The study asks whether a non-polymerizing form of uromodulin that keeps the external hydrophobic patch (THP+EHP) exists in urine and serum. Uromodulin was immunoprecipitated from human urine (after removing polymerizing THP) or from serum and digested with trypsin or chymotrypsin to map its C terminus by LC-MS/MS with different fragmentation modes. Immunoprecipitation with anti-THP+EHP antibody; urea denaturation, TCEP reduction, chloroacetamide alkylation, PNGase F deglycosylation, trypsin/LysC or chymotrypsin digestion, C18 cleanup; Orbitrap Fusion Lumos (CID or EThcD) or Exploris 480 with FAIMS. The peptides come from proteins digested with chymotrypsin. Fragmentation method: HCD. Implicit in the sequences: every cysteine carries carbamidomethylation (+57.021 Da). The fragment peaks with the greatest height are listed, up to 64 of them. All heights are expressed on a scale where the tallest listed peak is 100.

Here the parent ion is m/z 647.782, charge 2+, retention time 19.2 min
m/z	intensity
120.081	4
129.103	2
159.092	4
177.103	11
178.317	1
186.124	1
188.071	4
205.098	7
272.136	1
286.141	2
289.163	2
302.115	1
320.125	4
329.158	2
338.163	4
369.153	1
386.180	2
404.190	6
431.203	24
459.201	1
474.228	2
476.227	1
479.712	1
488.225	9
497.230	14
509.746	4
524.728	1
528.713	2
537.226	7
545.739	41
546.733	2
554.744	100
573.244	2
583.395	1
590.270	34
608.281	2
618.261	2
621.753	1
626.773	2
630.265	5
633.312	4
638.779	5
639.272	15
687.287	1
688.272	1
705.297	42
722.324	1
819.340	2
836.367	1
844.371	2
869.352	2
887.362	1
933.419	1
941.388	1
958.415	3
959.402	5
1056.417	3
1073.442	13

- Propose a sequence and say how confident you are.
  GFNDRDNRDW
ID confidence: 0.99

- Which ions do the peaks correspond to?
  705.297 (b6), 545.739 (b9++), 590.270 (b5), 431.203 (y6++), 639.272 (parent-NH3++), 1073.442 (b9-NH3), 177.103 (a2), 488.225 (b8++), 205.098 (b2), 537.226 (b9-NH3++), 638.779 (parent-H2O++), 959.402 (y7-NH3), 159.092 (W immonium), 120.081 (F immonium), 320.125 (y2), 958.415 (b8-NH3), 844.371 (y6-NH3), 573.244 (b5-NH3), 386.180 (int NDR), 819.340 (b7), 476.227 (y3), 688.272 (b6-NH3), 687.287 (b6-H2O), 272.136 (int DR), 459.201 (y3-NH3), 302.115 (b3-NH3), 479.712 (b8-NH3++)

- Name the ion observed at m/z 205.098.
  The signal at m/z 205.098 is annotated b2: the first 2 residues (GF), charge 1+.